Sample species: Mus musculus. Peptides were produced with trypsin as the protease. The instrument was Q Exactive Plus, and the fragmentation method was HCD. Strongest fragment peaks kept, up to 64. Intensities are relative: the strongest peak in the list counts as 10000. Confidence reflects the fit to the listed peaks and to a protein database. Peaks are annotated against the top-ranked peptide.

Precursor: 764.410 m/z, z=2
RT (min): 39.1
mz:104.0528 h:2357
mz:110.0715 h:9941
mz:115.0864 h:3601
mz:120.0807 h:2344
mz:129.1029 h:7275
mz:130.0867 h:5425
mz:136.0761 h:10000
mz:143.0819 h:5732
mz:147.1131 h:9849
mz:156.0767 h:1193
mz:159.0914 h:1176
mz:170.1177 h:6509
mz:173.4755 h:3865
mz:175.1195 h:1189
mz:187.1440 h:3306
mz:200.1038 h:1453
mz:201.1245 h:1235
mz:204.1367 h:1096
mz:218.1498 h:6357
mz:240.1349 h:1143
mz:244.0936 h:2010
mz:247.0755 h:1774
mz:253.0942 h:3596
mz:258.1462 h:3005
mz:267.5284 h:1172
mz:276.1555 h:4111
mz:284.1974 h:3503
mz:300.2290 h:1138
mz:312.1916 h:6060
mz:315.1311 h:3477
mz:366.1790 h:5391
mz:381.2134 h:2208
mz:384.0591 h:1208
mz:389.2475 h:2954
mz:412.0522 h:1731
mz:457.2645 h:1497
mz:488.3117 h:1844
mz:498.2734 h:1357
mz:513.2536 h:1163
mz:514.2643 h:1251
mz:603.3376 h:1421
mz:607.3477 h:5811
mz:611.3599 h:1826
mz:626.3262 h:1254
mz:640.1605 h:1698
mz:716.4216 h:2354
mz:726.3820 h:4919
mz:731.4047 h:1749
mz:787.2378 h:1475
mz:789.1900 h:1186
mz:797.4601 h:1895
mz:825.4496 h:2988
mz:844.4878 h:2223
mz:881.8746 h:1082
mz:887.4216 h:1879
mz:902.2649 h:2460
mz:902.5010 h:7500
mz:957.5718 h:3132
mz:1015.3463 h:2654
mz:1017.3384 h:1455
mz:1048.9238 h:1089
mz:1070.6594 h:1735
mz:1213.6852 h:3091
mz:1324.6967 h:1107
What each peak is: 115.09 is a2; 129.10 is y1-H2O; 130.09 is y1-NH3; 143.08 is b2; 147.11 is y1; 159.09 is imm. W; 200.10 is b3; 244.09 is internal AGD; 258.15 is y2-H2O; 276.16 is y2; 315.13 is b4; 488.31 is y4; 498.27 is internal PK(hib)W; 514.26 is internal WLDV; 603.34 is y5; 607.35 is y9++; 611.36 is internal PK(hib)WL; 716.42 is y6; 726.38 is internal PK(hib)WLD; 825.45 is internal PK(hib)WLDV; 902.50 is y7; 1213.69 is y9
Call: AAGDPK(hib)WLDVIEK
Estimated confidence: 90%
Formula: C70H110N16O22 | Explained intensity: 42% | Backbone bonds with an ion: 9 of 12 | From protein: TBC1 domain family member 10B (Tbc1d10b, Q8BHL3) | Organism: Mus musculus | Observed mass: 1526.805 Da